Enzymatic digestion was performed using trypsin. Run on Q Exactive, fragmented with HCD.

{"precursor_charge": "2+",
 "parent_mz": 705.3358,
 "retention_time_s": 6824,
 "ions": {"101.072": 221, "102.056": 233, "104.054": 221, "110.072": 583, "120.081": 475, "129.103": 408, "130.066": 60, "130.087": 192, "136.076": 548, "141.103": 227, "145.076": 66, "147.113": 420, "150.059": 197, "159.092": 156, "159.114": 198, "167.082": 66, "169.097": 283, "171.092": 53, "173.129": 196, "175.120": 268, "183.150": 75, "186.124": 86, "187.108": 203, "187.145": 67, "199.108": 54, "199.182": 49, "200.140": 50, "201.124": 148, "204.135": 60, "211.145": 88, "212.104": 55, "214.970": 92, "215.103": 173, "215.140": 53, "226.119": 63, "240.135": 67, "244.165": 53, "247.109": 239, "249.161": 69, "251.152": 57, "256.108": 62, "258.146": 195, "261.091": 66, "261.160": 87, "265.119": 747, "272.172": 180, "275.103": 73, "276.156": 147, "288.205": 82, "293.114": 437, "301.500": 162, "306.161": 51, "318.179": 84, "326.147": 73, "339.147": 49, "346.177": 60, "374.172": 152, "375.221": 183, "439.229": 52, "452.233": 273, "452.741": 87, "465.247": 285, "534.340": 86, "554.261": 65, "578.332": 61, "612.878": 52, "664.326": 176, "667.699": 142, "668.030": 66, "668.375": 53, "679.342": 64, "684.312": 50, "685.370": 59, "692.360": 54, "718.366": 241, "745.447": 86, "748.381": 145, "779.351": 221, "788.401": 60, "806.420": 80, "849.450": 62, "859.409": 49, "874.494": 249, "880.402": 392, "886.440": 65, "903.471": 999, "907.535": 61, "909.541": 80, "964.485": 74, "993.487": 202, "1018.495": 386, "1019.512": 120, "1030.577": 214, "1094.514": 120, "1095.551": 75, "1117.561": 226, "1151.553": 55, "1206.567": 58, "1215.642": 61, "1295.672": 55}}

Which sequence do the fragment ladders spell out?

Precursor (2+) at m/z 705.3358: neutral mass 1408.657 Da.

Starting from water plus a proton (19.018), the y series reads from the C-terminus:
y1 147.113: +128.095 = K
y2 261.160: +114.047 = N
y3 318.179: +57.019 = G
y4 465.247: +147.068 = F
y5 578.332: +113.085 = L/I
y7 806.420: +228.088 = a gap (could be M + P, or N + N, in either order)
y8 903.471: +97.051 = P
y9 1018.495: +115.024 = D
y10 1117.561: +99.066 = V
Step from the final y ion to the whole peptide (MH+): 292.10 = a gap (could be E + Y, in either order)

These steps get as far as (292.10 Da)VDP(228.088 Da)LFGNK, leaving the gaps open. Mass does not tell L from I, so L stands for either.

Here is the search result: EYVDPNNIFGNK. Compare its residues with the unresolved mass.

Gap 292.10 -> EY (292.106)
Gap 228.088 -> NN (228.086)
Whole peptide: calculated 1408.662 Da, measured 1408.657.

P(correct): 0.99
Explained peaks:
- 147.11: y1
- 261.16: y2
- 318.18: y3
- 465.25: y4
- 578.33: y5
- 806.42: y7
- 903.47: y8
- 452.23: y8^2+
- 1018.50: y9
- 1117.56: y10
- 293.11: b2
- 129.10: y1-H2O
- 130.09: y1-NH3
- 886.44: y8-NH3
- 275.10: b2-H2O
- 374.17: b3-H2O
- 102.06: a1
- 265.12: a2
- 326.15: internal PNN
- 439.23: internal PNNI
- 120.08: imm(F)
- 136.08: imm(Y)